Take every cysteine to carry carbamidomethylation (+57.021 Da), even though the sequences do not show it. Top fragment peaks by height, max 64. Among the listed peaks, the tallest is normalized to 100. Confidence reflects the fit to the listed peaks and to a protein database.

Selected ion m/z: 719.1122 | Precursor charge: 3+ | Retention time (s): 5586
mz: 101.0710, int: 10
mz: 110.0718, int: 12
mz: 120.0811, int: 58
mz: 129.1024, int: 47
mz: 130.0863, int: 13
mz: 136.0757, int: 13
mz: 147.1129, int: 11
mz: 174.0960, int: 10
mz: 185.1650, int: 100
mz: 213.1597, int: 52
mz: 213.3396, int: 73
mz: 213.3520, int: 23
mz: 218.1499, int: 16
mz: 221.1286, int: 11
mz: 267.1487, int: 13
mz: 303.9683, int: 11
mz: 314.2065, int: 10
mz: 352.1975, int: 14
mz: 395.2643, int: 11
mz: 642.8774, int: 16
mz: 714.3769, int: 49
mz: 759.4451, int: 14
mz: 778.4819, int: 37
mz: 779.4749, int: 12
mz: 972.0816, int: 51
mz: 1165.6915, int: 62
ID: VISLLLTHLPLLKPGNLDAK (prob. 0.90)
Modified residues: none
Calculated mass: 2154.3140 Da
Share of listed intensity explained: 60%
Cleavages seen: 5 of 19
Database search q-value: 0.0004
Protein: Protein Smaug homolog 1 (Samd4a, Q8CBY1)
Observed mass: 2154.315 Da
Matched peaks: 147.1129: y1; 218.1499: y2; 714.3769: y7; 1165.6915: y11; 972.0816: y18^2+; 213.1597: b2; 129.1024: y1-H2O; 130.0863: y1-NH3; 395.2643: b4-H2O; 185.1650: a2; 314.2065: internal-ISL; 352.1975: internal-LTH; 110.0718: imm H

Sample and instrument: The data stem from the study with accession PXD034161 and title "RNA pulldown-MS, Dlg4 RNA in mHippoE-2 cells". Sample species: Mus musculus. Conditions of this sample: strain: mHippoE-2; material: hippocampal cell line lysate; extract: RNA pulldown, streptavidin-agarose, biotin elution. Enzymatic digestion was performed using trypsin. Measurements were performed with Q Exactive HF as the instrument.